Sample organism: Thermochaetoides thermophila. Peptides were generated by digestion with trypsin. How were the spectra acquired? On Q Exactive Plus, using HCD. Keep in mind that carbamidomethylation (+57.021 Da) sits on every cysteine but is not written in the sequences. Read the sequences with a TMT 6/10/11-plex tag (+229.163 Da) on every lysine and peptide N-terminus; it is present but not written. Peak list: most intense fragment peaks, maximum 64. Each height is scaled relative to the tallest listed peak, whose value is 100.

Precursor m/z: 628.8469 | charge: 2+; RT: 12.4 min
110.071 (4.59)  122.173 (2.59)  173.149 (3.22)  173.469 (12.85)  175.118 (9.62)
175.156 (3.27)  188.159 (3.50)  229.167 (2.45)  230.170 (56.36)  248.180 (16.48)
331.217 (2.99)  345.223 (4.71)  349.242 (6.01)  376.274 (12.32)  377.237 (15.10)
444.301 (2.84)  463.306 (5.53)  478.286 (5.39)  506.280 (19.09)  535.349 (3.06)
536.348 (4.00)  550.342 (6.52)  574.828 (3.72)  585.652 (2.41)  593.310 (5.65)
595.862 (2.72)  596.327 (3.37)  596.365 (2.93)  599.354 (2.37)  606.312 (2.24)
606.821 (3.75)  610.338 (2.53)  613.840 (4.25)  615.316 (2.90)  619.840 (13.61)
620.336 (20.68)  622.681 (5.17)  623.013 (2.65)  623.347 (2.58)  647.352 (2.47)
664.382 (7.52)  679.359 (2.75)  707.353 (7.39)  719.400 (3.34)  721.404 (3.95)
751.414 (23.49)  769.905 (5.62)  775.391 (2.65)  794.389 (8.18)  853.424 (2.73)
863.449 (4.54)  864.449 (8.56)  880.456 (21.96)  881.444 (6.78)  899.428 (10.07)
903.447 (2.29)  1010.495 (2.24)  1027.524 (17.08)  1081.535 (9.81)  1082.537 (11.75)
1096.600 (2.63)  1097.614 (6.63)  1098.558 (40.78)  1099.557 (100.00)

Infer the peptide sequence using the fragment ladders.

Neutral mass 1255.679 Da (precursor m/z 628.8469, 2+).

y series | from C-terminus | start H2O + H+ (19.018):
y1 376.274: +357.256 = K(+229.16)
y2 463.306: +87.032 = S
y3 550.342: +87.036 = S
y4 664.382: +114.040 = N
y5 751.414: +87.032 = S
y6 880.456: +129.042 = E
Spacing between the final y ion and MH+: 376.23 = F with the terminal +229.16

The b series is read from the N-terminus and starts from a proton (1.007):
b1 377.237: +376.230 = F with the terminal +229.16
b2 506.280: +129.043 = E
b3 593.310: +87.030 = S
b4 707.353: +114.043 = N
b5 794.389: +87.036 = S
Gap between the last b ion and the whole peptide (MH+, less water): 444.29 = a mass that would fit K(+229.16) + S

The match is the peptide FESNSSK. Its calculated mass is 1255.681 Da.

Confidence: 99%
Explained peaks: tag ion at 230.170, a1 at 349.242, y1 at 376.274, b1 at 377.237, y2 at 463.306, a2 at 478.286, b2 at 506.280, y3 at 550.342, b3 at 593.310, p-H2O^2+ at 619.840, p-NH3^2+ at 620.336, y4-NH3 at 647.352, y4 at 664.382, a4 at 679.359, b4 at 707.353, y5 at 751.414, b5 at 794.389, y6 at 880.456